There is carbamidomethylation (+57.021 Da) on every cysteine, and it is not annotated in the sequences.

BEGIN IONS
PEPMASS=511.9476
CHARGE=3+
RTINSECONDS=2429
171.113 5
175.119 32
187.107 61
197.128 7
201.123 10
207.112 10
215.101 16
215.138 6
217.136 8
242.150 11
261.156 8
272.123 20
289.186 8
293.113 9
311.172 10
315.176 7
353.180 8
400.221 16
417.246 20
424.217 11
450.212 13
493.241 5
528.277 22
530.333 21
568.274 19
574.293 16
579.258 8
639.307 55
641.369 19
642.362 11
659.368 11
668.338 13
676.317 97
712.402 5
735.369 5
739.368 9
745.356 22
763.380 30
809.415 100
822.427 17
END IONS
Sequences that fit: {"KAEAQLAYELQAAK": 0.99}
Chemical formula: C68H112N18O22; Monoisotopic mass: 1532.8199 Da; Share of listed intensity explained: 23%; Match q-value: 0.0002; Observed mass: 1532.821 Da; Stretches of unproven order: K1-A4, A12-K14
Explained peaks:
  528.277 b5
  530.333 y5
  417.246 y4
  272.123 internal AEA
  641.369 b6
  822.427 y7
  400.221 b4
  659.368 y6
  311.172 b3-H2O
  201.123 y2-NH3
  289.186 y3
  712.402 b7

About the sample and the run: Conditions of this sample: organism: Carassius carassius. Digest: trypsin. Tandem mass spectra were obtained on Q Exactive.